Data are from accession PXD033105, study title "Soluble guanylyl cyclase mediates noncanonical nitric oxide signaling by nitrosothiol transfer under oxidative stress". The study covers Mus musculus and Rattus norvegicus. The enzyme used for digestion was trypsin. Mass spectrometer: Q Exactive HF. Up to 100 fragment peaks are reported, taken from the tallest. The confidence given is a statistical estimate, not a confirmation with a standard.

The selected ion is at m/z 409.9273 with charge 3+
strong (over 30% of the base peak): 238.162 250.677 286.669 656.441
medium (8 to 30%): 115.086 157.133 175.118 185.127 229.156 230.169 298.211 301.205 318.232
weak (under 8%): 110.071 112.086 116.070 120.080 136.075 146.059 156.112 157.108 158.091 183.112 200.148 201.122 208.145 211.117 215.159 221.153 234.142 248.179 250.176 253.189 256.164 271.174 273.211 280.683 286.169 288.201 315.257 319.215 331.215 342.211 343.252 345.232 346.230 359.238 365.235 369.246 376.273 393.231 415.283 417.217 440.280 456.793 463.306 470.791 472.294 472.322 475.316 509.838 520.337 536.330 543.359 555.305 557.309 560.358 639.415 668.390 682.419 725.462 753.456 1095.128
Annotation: {"y1": 175.118, "y2": 288.201, "y3": 359.238, "y4": 472.322, "y5": 543.359, "y6": 656.441, "b1": 301.205, "b2(2+)": 229.156, "b3(2+)": 286.669, "b7(2+)": 470.791, "y1-H2O": 157.108, "y1-NH3": 158.091, "y2-NH3": 271.174, "y3-NH3": 342.211, "y6-NH3": 639.415, "y7-H2O": 753.456, "b2-NH3": 440.280, "b3-NH3": 555.305, "b4-NH3": 668.390, "a1": 273.211, "internal-LA-CO": 157.133, "internal-LA": 185.127, "internal-ALA": 256.164, "internal-LAL": 298.211, "internal-LALA": 369.246, "imm(R-NH3)": 112.086, "cleaved tag": 230.169}
Peptide call: (+229.16)-ARDLALAIR
Estimated probability: 99%
Modifications: a TMT 6/10/11-plex tag on the N-terminus; Precursor error: -5.0 ppm; Intensity explained: 62%; Bond coverage: 8 of 8; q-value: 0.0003; Precursor neutral mass: 1226.760 Da